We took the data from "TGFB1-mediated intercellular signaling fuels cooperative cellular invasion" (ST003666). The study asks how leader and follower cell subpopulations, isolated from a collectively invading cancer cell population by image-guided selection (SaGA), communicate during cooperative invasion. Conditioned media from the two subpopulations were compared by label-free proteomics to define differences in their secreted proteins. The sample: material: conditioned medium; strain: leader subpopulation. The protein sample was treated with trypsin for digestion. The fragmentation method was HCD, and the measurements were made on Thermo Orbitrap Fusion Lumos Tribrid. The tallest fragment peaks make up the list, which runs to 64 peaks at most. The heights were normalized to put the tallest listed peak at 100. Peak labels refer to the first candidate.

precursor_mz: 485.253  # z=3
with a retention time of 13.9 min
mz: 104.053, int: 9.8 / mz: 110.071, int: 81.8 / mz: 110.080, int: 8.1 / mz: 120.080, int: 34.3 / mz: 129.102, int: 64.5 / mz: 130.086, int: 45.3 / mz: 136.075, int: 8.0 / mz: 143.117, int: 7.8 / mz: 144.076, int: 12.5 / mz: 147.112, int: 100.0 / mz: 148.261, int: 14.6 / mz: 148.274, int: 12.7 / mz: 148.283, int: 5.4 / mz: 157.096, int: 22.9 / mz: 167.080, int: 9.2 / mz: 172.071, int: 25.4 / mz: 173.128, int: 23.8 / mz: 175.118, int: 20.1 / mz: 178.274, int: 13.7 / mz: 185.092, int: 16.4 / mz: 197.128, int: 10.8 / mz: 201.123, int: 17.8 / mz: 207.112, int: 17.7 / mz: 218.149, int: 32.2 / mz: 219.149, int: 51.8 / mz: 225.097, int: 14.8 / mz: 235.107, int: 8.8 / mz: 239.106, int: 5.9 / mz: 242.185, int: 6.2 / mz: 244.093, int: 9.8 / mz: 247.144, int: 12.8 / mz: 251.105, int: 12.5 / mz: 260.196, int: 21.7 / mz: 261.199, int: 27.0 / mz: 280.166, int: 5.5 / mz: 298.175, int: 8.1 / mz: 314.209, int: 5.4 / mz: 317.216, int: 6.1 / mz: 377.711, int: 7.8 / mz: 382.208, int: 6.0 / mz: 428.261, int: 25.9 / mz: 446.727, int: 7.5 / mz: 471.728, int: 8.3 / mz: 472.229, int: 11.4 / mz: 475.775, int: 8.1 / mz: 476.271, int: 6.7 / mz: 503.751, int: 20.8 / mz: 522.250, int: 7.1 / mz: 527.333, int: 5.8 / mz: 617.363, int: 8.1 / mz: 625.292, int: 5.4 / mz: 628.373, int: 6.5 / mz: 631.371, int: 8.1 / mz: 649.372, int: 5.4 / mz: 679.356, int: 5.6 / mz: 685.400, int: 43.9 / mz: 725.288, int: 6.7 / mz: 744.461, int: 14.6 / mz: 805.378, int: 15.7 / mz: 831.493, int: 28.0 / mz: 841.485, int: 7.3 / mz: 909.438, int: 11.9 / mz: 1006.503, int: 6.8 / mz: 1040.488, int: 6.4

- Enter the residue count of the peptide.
  13 residues long.

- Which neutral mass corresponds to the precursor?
  First m/z − 1.00728, then × 3: 1452.737 Da.

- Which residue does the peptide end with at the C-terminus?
  K (lysine).

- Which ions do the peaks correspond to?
  - imm. M, 104.053
- imm. H, 110.071
- y1-H2O, 129.102
- y1-NH3, 130.086
- y1, 147.112
- a2, 157.096
- b2-H2O, 167.080
- b2, 185.092
- y2-NH3, 201.123
- y2, 218.149
- b3-H2O, 280.166
- b3, 298.175
- internal SLL, 314.209
- y3, 317.216
- b7²⁺, 382.208
- b8²⁺, 446.727
- y8²⁺, 471.728
- b9²⁺, 503.751
- y9²⁺, 522.250
- b6, 649.372
- y7, 805.378
- b9, 1006.503

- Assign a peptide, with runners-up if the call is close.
  PSLLTHNENMVAK
Chance of being right: 99%

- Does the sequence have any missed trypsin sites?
  It has none.

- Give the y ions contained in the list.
  y1, y2, y3, y7, y8 and y9.